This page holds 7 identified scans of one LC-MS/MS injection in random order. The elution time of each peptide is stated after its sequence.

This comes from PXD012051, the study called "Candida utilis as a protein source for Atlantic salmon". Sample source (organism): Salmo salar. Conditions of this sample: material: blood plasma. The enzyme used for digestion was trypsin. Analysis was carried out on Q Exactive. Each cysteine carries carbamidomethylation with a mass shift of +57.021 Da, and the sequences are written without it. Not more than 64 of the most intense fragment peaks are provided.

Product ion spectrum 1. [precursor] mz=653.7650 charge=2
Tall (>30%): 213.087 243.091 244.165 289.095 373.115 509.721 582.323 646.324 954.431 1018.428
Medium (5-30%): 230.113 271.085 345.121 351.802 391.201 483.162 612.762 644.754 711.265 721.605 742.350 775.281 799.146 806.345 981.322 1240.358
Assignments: 213.087 [internal-PD], 244.165 [y2], 271.085 [b2-H2O], 289.095 [b2], 345.121 [internal-CPS], 373.115 [internal-CPD], 391.201 [y3], 483.162 [b4-H2O], 509.721 [y9^2], 582.323 [y6-CH4SO], 644.754 [p-H2O^2], 646.324 [y6], 742.350 [y7-CH4SO], 806.345 [y7], 954.431 [y9-CH4SO], 1018.428 [y9]
Top candidate: QCPDCPSAM[+15.9949]PK, 0.99
Eluted at 20.0 min

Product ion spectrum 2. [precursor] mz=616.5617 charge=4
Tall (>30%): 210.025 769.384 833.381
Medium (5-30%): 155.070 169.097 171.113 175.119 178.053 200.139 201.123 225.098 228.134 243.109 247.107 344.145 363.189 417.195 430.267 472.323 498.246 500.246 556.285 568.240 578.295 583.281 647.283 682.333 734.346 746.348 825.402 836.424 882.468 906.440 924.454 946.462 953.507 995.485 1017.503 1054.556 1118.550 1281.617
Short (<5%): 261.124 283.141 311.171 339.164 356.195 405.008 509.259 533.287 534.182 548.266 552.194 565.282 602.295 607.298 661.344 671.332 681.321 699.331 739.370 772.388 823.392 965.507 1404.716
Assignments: 171.113 [b2], 344.145 [internal-LDD], 356.195 [internal-QNL], 363.189 [y3], 417.195 [y7^2], 500.246 [y4], 509.259 [y9^2], 556.285 [b10^2], 583.281 [y5-CH4SO], 647.283 [y5], 746.348 [y6], 769.384 [y7-CH4SO], 833.381 [y7], 882.468 [y8-CH4SO], 946.462 [y8], 953.507 [y9-CH4SO], 1017.503 [y9], 1054.556 [y10-CH4SO], 1118.550 [y10], 1281.617 [y11]
Top candidate: AVQNLDDIKNAYTALSVM[+15.9949]HSEK, 0.99
Eluted at 77.7 min

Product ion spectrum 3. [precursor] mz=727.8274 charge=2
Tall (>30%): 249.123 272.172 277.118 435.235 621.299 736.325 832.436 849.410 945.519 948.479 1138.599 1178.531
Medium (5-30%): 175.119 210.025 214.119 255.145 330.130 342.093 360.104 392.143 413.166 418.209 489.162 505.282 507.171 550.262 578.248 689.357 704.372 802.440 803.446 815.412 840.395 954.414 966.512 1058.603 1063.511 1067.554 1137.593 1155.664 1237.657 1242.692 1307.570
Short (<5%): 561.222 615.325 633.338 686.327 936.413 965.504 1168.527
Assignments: 175.119 [y1], 249.123 [a2], 255.145 [y2-NH3], 272.172 [y2], 277.118 [b2], 330.130 [internal-DDV], 342.093 [internal-EDD-H2O], 360.104 [internal-EDD], 392.143 [b3], 418.209 [y3-NH3], 435.235 [y3], 489.162 [b4-H2O], 507.171 [b4], 550.262 [y4], 621.299 [y5], 736.325 [y6], 849.410 [y7], 948.479 [y8], 1063.511 [y9], 1178.531 [y10], 1307.570 [y11]
Top candidate: FEDDVLDADYPR, 0.99
Likely also present: VNSPLIQAQNMIK [z=2] - 214.119 [b2], 505.282 [y4], 633.338 [y5], 704.372 [y6], 832.436 [y7], 945.519 [y8], 1058.603 [y9], 1242.692 [y11]
Eluted at 80.7 min

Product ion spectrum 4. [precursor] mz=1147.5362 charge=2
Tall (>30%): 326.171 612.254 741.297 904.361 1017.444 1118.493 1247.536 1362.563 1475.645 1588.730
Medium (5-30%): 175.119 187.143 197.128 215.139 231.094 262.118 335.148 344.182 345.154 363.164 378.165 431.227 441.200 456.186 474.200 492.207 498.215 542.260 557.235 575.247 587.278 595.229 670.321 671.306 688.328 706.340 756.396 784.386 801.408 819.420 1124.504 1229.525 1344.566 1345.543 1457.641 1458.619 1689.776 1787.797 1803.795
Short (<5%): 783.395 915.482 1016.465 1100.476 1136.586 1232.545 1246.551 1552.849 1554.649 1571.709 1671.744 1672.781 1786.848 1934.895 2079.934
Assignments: 175.119 [y1], 187.143 [a2], 197.128 [b2-H2O], 215.139 [b2], 262.118 [internal-FN], 326.171 [b3-H2O], 335.148 [y2], 344.182 [b3], 345.154 [internal-FNT-H2O], 363.164 [internal-FNT], 378.165 [internal-TEF], 492.207 [internal-TEFN], 498.215 [y3], 587.278 [b5-H2O], 595.229 [y4-NH3], 612.254 [y4], 688.328 [b6-H2O], 706.340 [b6], 741.297 [y5], 801.408 [b7-H2O], 819.420 [b7], 904.361 [y6], 915.482 [b8-NH3], 1017.444 [y7], 1100.476 [y8-H2O], 1118.493 [y8], 1229.525 [y9-H2O], 1247.536 [y9], 1345.543 [y10-NH3], 1362.563 [y10], 1457.641 [y11-H2O], 1458.619 [y11-NH3], 1475.645 [y11], 1571.709 [y12-NH3], 1588.730 [y12], 1689.776 [y13], 2079.934 [y16]
Top candidate: ITEFNTLLDETLYENYCR, 0.99
Eluted at 122.6 min

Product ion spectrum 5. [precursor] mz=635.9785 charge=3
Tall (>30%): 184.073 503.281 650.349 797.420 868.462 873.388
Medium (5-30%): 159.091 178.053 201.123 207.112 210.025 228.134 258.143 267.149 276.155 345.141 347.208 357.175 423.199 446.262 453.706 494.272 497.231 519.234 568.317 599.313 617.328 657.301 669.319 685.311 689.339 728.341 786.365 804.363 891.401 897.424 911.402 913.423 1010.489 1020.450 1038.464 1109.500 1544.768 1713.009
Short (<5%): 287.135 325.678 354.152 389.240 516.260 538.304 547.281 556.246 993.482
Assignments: 207.112 [a2], 228.134 [internal-GGL], 258.143 [y2-H2O], 276.155 [y2], 325.678 [y6^2], 357.175 [internal-GGLE], 389.240 [y3], 423.199 [internal-HGLD], 446.262 [y4], 503.281 [y5], 519.234 [b4], 650.349 [y6], 689.339 [b6], 786.365 [b7-H2O], 797.420 [y7], 804.363 [b7], 868.462 [y8], 873.388 [b8-H2O], 891.401 [b8], 1020.450 [b9-H2O], 1038.464 [b9], 1109.500 [b10]
Top candidate: FSFHGLDSFAFFGGLEK, 0.99
Eluted at 123.6 min

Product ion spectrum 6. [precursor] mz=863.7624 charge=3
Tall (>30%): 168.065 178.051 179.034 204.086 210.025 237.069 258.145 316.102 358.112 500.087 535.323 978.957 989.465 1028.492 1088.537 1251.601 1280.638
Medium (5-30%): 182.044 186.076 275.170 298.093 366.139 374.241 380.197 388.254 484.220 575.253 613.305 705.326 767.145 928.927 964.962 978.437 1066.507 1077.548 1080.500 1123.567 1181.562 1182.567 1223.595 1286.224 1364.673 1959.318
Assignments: 258.145 [y2-NH3], 275.170 [y2], 388.254 [y3], 535.323 [y4], 613.305 [b12^2], 705.326 [b6], 928.927 [b18^2], 978.437 [b19^2], 989.465 [b10], 1080.500 [y20^2], 1088.537 [b11], 1181.562 [y22^2], 1251.601 [y11], 1364.673 [y12]
Top candidate: KVTTCDGAGVVHLECGDGVVFLQK, 0.99
Eluted at 76.0 min

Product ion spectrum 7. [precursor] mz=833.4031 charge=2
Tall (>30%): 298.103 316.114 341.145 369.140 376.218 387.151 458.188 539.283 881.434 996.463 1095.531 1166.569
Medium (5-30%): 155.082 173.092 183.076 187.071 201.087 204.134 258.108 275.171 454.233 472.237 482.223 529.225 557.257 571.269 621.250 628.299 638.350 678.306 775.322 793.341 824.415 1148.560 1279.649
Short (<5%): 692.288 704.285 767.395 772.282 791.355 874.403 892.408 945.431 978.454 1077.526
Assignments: 173.092 [a2], 183.076 [b2-H2O], 187.071 [internal-AD], 201.087 [b2], 204.134 [y2], 258.108 [internal-ADA], 275.171 [y3], 298.103 [b3-H2O], 316.114 [b3], 369.140 [b4-H2O], 376.218 [y4], 387.151 [b4], 482.223 [b5-H2O], 539.283 [y5], 571.269 [b6], 638.350 [y6], 767.395 [y7], 824.415 [y8], 881.434 [y9], 978.454 [y10-H2O], 996.463 [y10], 1077.526 [y11-H2O], 1095.531 [y11], 1148.560 [y12-H2O], 1166.569 [y12], 1279.649 [y13]
Top candidate: EADAIAVDGGEVYTAGK, 0.99
Eluted at 66.5 min